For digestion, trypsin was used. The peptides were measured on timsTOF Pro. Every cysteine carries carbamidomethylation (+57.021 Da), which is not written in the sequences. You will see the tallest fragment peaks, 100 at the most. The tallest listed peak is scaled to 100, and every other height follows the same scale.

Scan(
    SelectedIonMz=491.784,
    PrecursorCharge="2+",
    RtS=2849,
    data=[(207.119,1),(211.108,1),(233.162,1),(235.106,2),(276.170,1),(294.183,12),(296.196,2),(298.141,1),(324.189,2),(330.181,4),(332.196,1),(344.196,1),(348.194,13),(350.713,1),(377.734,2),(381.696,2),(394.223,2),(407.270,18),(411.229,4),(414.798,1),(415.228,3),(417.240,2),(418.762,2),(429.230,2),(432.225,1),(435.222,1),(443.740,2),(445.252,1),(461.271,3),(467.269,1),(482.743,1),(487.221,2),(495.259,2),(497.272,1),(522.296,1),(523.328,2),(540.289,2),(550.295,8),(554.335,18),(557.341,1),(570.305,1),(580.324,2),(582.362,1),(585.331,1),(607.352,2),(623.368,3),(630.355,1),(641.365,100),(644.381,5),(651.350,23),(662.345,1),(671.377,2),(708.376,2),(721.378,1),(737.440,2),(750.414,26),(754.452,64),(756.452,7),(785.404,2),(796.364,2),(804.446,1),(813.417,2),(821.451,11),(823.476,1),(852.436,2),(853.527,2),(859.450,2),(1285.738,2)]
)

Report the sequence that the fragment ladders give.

Precursor (2+) at m/z 491.784: neutral mass 981.553 Da.

With water plus a proton (19.018) as the starting point, the y ladder from the C-terminus reads:
y2 294.183: +275.165 = a gap consistent with F + K
y3 407.270: +113.087 = L/I
y4 554.335: +147.065 = F
y5 641.365: +87.030 = S
y6 754.452: +113.087 = L/I
y7 853.527: +99.075 = V
What remains between the final y ion and the whole peptide (MH+)? 129.03 = E

These steps get as far as EVLSFL<gap 275.165>, leaving the gaps open. Read L as L or I.

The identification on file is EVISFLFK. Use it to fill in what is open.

- FK: calculated 275.163, observed 275.165
Its calculated mass is 981.554 Da, and the precursor gives 981.553.

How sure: 0.99
Annotation: 294.183 = y2, 407.270 = y3, 554.335 = y4, 641.365 = y5, 754.452 = y6, 377.734 = y6++, 853.527 = y7, 429.230 = b4, 276.170 = y2-H2O, 211.108 = b2-H2O, 324.189 = b3-H2O, 411.229 = b4-H2O, 671.377 = b6-H2O, 330.181 = int. ISF-H2O, 348.194 = int. ISF, 495.259 = int. SFLF